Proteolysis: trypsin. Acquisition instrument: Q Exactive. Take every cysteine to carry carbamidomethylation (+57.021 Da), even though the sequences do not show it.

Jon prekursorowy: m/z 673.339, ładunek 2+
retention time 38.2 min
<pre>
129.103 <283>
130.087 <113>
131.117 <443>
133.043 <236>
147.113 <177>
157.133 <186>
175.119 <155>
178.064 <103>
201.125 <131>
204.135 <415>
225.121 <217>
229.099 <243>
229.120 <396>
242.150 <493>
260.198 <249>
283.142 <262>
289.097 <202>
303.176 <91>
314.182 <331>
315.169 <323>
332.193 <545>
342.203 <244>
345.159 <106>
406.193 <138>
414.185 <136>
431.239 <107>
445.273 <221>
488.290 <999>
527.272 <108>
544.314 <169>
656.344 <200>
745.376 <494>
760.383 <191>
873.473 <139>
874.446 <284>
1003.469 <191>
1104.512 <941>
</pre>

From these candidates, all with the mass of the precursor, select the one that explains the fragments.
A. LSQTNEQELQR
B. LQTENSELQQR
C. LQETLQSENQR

B

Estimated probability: 0.99
Peak identities:
mz,ion
1104.512,y_9
242.150,b_2
874.446,y_7
225.121,b_2-17
656.344,y_5-17
760.383,y_6
1003.469,y_8
544.314,y_4
175.119,y_1
431.239,y_3
303.176,y_2